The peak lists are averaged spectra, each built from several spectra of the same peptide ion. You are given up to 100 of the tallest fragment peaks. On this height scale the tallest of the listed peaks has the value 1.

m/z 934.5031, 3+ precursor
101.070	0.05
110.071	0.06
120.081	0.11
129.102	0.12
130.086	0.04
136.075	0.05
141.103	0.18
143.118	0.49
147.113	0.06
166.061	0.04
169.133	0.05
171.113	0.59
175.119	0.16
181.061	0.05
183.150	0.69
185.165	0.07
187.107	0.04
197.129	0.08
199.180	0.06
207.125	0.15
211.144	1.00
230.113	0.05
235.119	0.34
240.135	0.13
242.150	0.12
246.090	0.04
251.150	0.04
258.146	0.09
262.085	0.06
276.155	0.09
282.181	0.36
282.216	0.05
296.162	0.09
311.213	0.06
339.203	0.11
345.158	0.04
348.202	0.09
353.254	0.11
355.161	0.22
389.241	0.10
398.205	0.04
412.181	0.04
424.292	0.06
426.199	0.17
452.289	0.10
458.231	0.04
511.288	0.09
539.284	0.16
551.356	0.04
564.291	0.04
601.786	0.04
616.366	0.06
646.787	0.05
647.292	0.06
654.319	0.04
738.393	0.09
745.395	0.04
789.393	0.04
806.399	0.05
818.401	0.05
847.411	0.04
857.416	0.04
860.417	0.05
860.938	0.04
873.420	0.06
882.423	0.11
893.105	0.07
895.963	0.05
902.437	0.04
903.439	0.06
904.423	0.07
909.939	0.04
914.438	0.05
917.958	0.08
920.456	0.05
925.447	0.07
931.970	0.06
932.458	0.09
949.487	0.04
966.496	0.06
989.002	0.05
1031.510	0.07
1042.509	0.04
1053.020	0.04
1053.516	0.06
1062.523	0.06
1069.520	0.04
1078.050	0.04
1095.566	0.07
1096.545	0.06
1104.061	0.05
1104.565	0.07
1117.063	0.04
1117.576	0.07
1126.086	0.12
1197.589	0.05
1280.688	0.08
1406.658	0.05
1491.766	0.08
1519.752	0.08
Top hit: AVAPLVPAADALVLDSTTLSIEQVIEK with a potassium ion in place of a proton (+37.956 Da); the site is not settled
Chance of being right: 90%
Runners-up: none in contention
Source protein: Cytidylate kinase (cmk, P0A6I0) | Residues: 189-215
Fragment assignments: [(101.070, "imm Q"), (129.102, "y1-H2O"), (130.086, "y1-NH3"), (143.118, "a2"), (147.113, "y1"), (171.113, "b2"), (240.135, "internal PAA"), (242.150, "b3"), (258.146, "y2-H2O"), (276.155, "y2"), (282.181, "internal APL"), (311.213, "a4"), (339.203, "b4"), (355.161, "internal PAAD"), (389.241, "y3"), (424.292, "a5"), (426.199, "internal PAADA"), (452.289, "b5"), (458.231, "internal SIEQ"), (539.284, "internal PAADAL"), (551.356, "b6"), (616.366, "y5"), (1117.063, "y21-H2O^2"), (1117.576, "y21-NH3^2"), (1126.086, "y21^2"), (1280.688, "y24^2")]

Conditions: Species sampled: Escherichia coli. Precursors were fragmented using HCD.